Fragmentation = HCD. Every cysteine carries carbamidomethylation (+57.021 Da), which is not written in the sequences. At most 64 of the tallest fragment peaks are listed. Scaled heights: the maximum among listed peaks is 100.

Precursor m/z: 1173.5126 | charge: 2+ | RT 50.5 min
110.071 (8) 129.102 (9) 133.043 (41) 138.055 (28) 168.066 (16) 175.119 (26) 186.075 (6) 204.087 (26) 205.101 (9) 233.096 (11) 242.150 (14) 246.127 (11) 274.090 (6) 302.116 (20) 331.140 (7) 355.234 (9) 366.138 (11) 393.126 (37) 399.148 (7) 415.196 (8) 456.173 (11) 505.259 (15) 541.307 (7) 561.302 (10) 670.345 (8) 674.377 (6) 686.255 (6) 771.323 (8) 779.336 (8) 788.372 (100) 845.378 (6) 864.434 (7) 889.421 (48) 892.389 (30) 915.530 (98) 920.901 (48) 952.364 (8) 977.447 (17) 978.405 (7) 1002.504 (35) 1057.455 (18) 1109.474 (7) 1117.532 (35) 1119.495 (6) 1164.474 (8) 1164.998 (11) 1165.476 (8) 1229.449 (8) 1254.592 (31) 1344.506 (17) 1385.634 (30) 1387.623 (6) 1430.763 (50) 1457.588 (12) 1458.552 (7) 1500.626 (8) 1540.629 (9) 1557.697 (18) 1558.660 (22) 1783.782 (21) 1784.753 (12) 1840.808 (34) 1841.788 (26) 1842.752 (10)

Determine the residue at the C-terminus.
R = arginine.

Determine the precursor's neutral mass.
In daltons, 2345.011, from (m/z − 1.00728) × 2.

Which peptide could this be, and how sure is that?
TMCIGPEGDMHDITPGECAVR
Reliability: 90%
Runners-up: n/a

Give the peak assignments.
175.119 [y1 +R], 505.259 [y4 +CAV], 788.372 [y7 +PGE], 889.421 [y8 +T], 1002.504 [y9 +I], 1117.532 [y10 +D], 1254.592 [y11 +H], 1385.634 [y12 +M], 779.336 [y14^2 +GD], 1783.782 [y16 +PE], 892.389 [y16^2], 1840.808 [y17 +G], 920.901 [y17^2], 977.447 [y18^2 +I], 1057.455 [y19^2 +C], 233.096 [b2 +TM], 393.126 [b3 +C], 1344.506 [b12], 1457.588 [b13 +I], 771.323 [b7-H2O], 1540.629 [b14-H2O], 205.101 [a2], 1164.998 [prec-NH3^2], 110.071 [imm. H], 133.043 [imm. C(cam)]

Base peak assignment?
The signal at m/z 788.372 is annotated y7: the last 7 residues (PGECAVR), charge 1+.

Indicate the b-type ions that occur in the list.
b2, b3, b12 and b13.

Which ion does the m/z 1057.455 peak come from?
The peak at m/z 1057.455 comes from y19^2, that is, the last 19 residues (CIGPEGDMHDITPGECAVR), charge 2+.

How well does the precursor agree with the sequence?
The error is +8.4 ppm, given a calculated m/z of 1173.5027.